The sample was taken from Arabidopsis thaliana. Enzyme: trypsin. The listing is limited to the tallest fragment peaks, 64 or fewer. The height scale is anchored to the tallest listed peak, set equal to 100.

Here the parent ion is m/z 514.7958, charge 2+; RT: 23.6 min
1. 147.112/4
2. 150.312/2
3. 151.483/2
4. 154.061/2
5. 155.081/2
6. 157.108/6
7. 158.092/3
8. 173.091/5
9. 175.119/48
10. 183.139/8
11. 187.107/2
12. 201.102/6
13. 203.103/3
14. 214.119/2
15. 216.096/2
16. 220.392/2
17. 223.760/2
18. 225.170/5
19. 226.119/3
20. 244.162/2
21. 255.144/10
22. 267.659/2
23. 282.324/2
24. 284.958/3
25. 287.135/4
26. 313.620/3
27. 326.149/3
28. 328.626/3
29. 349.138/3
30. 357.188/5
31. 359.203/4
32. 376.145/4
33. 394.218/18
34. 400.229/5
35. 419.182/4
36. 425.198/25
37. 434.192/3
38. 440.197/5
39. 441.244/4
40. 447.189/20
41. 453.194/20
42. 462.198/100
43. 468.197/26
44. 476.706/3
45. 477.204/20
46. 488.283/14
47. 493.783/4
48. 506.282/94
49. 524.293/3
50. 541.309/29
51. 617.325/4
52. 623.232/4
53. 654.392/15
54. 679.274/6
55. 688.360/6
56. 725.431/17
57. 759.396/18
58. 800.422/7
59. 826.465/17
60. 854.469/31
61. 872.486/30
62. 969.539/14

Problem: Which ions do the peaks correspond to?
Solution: y1-H2O at 157.108, y1-NH3 at 158.092, y1 at 175.119, y2-NH3 at 287.135, y3-H2O at 357.188, y4 at 488.283, parent-NH3^2 at 506.282, b5 at 541.309, y5 at 617.325, b6 at 654.392, y6 at 688.360, b7 at 725.431, y7 at 759.396, b8 at 854.469, y8 at 872.486

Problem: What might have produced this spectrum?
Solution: RLAAELAER (0.99)

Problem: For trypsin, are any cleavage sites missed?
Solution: 1, on the C-terminal side of R1.

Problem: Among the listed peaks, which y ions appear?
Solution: y1, y4, y5, y6, y7 and y8.

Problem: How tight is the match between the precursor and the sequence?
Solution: With a calculated m/z of 514.7960, the error comes to -0.4 ppm.